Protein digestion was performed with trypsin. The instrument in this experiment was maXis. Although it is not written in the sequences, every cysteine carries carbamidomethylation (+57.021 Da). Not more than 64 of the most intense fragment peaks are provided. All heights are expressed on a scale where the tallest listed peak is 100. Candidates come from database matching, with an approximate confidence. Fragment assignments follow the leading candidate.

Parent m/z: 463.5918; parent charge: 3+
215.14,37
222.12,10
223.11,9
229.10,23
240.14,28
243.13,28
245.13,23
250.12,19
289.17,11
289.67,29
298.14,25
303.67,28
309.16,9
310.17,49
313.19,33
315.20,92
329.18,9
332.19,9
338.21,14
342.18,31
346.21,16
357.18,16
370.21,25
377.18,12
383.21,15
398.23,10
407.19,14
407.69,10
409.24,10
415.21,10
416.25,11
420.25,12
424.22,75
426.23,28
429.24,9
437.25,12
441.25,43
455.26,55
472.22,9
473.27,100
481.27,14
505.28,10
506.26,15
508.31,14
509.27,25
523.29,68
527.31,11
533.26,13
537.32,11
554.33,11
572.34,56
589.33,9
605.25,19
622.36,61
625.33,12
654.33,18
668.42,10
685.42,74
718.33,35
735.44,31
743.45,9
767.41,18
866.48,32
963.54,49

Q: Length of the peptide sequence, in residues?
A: 12 amino acid residues.

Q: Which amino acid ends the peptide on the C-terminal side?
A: K, lysine.

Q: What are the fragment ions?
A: 310.17 -> y2, 424.22 -> y3, 622.36 -> y5, 735.44 -> y6, 963.54 -> y8, 298.14 -> b3, 426.23 -> b4, 523.29 -> b5, 654.33 -> b6, 767.41 -> b7, 866.48 -> b8, 407.19 -> y3-NH3, 505.28 -> b5-H2O, 506.26 -> b5-NH3, 313.19 -> int VVN, 329.18 -> int AEK, 342.18 -> int PMI, 377.18 -> int VNY, 441.25 -> int PMIV

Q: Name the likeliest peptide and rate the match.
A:
1) PAEKPMIVVNYK: 99%

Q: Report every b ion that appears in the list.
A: b3, b4, b5, b6, b7 and b8.

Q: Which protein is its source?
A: Heat shock 70 kDa protein 3 (HSP70-3, O65719), residues 101 to 112.

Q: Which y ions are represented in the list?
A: y2, y3, y5, y6 and y8.

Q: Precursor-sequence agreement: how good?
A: The error is +0.2 ppm relative to the theoretical m/z of 463.5917.